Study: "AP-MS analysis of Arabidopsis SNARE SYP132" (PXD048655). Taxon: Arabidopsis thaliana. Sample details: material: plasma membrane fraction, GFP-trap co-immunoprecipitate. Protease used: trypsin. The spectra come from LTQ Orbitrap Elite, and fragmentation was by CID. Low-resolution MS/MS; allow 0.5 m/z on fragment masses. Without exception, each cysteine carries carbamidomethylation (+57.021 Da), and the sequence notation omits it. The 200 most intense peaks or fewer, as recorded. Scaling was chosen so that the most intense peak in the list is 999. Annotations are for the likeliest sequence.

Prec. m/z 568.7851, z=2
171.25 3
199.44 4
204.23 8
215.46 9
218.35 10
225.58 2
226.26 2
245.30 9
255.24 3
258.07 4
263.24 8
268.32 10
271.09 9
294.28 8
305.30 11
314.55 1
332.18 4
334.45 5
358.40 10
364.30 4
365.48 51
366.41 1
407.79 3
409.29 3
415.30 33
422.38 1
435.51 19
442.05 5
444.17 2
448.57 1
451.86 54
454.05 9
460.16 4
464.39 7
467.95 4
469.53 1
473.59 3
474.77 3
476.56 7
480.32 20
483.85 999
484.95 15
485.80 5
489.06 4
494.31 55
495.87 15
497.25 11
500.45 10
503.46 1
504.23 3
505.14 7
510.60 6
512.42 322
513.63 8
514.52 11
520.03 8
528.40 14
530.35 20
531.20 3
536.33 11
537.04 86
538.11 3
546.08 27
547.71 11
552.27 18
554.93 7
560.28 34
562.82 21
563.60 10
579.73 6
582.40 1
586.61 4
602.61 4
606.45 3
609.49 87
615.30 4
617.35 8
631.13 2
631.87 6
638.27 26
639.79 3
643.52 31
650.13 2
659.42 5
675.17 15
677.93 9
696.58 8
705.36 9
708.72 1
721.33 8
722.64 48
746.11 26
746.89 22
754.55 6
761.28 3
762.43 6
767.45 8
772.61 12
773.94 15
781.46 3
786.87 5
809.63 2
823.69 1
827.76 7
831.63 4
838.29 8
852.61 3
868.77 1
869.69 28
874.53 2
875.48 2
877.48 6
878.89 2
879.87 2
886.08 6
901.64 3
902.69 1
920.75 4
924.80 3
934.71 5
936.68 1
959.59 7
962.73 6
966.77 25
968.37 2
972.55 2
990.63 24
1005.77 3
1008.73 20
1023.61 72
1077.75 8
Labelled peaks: 365.48: y(3); 366.41: y(3) M+1; 415.30: b(4); 483.85: y(8) 2+; 494.31: y(4); 512.42: y(9) 2+; 609.49: y(5); 643.52: b(6); 722.64: y(6); 869.69: y(7); 966.77: y(8); 990.63: b(9); 1023.61: y(9)
Best hit: IGPM(ox)LN(deam)EFAK
Certainty: 99%
Calculated mass: 1135.5583 Da; Precursor error: -2.4 ppm; Measured neutral mass: 1135.556 Da